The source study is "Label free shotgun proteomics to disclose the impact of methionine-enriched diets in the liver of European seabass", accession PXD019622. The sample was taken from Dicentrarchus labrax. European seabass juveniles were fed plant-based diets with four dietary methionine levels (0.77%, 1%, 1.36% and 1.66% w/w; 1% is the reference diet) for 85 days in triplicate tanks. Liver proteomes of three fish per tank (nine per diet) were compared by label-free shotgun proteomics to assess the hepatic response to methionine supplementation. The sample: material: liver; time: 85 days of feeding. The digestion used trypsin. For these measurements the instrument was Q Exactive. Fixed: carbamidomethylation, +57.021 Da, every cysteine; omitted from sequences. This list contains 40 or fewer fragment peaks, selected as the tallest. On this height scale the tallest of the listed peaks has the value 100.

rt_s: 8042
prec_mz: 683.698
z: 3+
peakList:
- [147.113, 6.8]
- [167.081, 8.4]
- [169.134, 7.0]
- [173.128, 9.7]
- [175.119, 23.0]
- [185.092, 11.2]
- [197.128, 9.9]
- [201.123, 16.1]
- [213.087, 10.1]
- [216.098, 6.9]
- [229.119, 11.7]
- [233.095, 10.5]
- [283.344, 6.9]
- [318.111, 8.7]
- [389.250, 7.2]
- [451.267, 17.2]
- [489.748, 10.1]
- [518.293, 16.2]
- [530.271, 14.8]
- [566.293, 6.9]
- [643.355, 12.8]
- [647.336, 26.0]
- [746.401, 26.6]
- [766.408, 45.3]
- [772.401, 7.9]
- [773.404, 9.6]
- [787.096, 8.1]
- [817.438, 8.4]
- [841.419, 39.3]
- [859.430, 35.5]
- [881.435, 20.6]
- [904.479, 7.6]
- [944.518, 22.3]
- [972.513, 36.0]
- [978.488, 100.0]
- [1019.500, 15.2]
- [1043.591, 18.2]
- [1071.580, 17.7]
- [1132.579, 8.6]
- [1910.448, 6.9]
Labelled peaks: 175.119 (y1), 451.267 (y3), 566.293 (y4), 766.408 (y6), 881.435 (y7), 978.488 (y8), 489.748 (y8^2), 530.271 (b4), 643.355 (b5), 772.401 (b6), 859.430 (b7), 972.513 (b8), 1071.580 (b9), 841.419 (b7-18), 944.518 (a8), 1043.591 (a9), 169.134 (int VP-28), 173.128 (int SL-28), 185.092 (int PD-28), 197.128 (int VP), 201.123 (int SL), 213.087 (int PD), 229.119 (int LD)
Putative IDs: {"RFPELESLVPDSLDYIR": 0.90}
Theoretical neutral mass: 2048.0579 Da
Explained intensity: 73%
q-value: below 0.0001
Order taken from the database: R1-E4, S12-L13, Y15-I16